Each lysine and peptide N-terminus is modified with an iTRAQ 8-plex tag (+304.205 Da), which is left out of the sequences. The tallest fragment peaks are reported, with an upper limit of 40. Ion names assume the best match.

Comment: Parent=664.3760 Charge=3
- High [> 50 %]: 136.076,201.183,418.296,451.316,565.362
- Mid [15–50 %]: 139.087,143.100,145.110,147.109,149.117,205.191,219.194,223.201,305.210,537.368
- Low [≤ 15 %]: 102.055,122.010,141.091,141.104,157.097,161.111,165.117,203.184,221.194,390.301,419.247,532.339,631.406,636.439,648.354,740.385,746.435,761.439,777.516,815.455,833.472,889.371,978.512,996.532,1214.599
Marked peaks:
immonium Y: 136.076
cleaved tag: 305.210
b1: 419.247
y1: 451.316
b2: 532.339
y2: 565.362
b3: 631.406
b4: 746.435
y4: 777.516
b5-H2O: 815.455
b5: 833.472
b6-H2O: 978.512
b6: 996.532
b8: 1214.599
Peptide: NLVDSYMSIVNK
Certainty: 0.70
Other candidates: NLVDSYM[Oxidation]AIVNK 0.20

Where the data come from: Organism of origin: Acanthochromis polyacanthus. Peptides were generated by digestion with trypsin. The instrument used was Q Exactive HF.